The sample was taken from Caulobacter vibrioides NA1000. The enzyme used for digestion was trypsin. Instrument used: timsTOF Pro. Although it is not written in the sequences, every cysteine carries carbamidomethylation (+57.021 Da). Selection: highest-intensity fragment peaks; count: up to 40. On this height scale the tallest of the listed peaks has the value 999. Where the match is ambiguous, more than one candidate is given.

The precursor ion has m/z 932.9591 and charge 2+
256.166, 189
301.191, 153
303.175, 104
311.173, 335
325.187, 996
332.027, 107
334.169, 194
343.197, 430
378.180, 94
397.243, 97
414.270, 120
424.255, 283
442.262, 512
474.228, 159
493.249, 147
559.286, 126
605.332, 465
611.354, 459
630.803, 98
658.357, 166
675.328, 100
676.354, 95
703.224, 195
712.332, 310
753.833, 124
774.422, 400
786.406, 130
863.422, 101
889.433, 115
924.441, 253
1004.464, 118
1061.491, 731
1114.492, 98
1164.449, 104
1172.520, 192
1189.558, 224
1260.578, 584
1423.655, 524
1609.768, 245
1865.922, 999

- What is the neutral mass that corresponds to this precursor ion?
  The calculation (m/z − 1.00728) × 2 returns 1863.904 Da.

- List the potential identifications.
  1) AAISVYAQGDDYHDVIK: 99%

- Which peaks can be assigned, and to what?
  b3 at 256.166, b4-H2O at 325.187, b4 at 343.197, a5 at 414.270, b5-H2O at 424.255, b5 at 442.262, b6 at 605.332, y5 at 611.354, y11(2+) at 630.803, b7-H2O at 658.357, b7 at 676.354, y12(2+) at 712.332, b14(2+) at 753.833, y6 at 774.422, b8-H2O at 786.406, y7 at 889.433, prec-NH3(2+) at 924.441, y8 at 1004.464, y9 at 1061.491, y10-NH3 at 1172.520, y10 at 1189.558, y11 at 1260.578, y12 at 1423.655, y14 at 1609.768